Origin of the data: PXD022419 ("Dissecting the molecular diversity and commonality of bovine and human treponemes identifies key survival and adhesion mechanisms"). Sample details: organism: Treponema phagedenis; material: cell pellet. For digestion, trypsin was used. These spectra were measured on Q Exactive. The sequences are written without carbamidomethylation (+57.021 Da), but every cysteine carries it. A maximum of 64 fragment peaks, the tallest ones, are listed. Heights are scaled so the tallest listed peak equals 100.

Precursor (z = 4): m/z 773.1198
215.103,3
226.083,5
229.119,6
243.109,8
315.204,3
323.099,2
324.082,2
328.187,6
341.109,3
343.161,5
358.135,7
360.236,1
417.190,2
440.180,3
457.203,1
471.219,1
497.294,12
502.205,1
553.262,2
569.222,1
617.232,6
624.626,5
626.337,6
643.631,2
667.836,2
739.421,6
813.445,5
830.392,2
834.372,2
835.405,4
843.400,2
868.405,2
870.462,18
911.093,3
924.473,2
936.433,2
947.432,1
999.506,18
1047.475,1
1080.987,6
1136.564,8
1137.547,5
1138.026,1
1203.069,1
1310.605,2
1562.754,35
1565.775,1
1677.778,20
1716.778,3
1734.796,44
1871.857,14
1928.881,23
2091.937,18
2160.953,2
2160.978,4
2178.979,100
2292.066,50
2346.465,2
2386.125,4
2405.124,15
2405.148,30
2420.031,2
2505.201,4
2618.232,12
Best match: DINQDVLISYGHGDGGGGPTHEMLEHGKR
Confidence: 99%
Modified residues: none
Elemental formula: C130H201N41O45S
Share of listed intensity explained: 83%
Cleavages seen: 21 of 28
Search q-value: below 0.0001
Assignments:
ion	m/z
y21	2178.979
y22	2292.066
y17	1734.796
y15	1562.754
y23	2405.148
y19	1928.881
y16	1677.778
y7	870.462
y8	999.506
y20	2091.937
y18	1871.857
y4	497.294
y9	1136.564
NQ internal	243.109
NQD internal	358.135
y6	739.421
b2	229.119
y21-H2O²⁺	1080.987
DVL internal	328.187
y5	626.337
y18³⁺	624.626
b3	343.161
y24³⁺	835.405
DV internal	215.103
y17-H2O	1716.778
y21-H2O	2160.953
y18²⁺	936.433
y11²⁺	667.836
y19³⁺	643.631
y16-H2O²⁺	830.392
y22-NH3²⁺	1138.026
y23²⁺	1203.069
y3	360.236
b5-NH3	569.222
NQDV internal	457.203
b4	471.219